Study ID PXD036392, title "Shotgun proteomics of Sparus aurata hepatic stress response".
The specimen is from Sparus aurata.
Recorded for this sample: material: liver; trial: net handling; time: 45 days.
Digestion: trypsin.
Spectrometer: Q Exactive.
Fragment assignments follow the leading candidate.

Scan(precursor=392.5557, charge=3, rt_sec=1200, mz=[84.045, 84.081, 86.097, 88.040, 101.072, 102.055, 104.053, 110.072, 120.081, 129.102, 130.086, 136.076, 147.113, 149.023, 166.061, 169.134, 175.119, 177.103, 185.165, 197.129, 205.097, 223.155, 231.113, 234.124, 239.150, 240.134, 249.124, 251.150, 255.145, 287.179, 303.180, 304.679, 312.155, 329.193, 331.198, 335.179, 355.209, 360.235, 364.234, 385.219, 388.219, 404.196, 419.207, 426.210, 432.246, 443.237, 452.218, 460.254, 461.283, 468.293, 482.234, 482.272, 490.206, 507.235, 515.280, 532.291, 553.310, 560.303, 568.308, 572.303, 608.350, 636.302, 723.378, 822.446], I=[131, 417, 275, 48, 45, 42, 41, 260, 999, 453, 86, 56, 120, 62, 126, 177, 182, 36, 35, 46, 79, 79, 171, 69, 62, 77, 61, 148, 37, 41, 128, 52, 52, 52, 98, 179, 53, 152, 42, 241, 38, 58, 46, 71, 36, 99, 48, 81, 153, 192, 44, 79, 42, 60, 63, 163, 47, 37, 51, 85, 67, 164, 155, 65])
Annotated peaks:
| m/z | ion |
|---|---|
| 84.045 | imm Q-17 |
| 84.081 | imm K-17 |
| 88.040 | imm D |
| 101.072 | imm Q |
| 120.081 | b2-18(2+) |
| 175.119 | y1 |
| 239.150 | b2-18 |
| 240.134 | b2-17 |
| 304.679 | y5(2+) |
| 312.155 | internal PVD |
| 360.235 | y3 |
| 460.254 | y8(2+) |
| 461.283 | y4 |
| 515.280 | y9-18(2+) |
| 568.308 | b5 |
| 608.350 | y5 |
| 723.378 | y6 |
| 822.446 | y7 |
Top candidate: KQPVDFTGKR [99%]
Modifications: none
Bond coverage: 7 of 9
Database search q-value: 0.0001
Protein: Protein disulfide-isomerase (LOC115582785, A0A671XCS0)
Taxon: Sparus aurata
Precursor neutral mass: 1174.645 Da
Stretches of unproven order: K1-Q2, G8-K9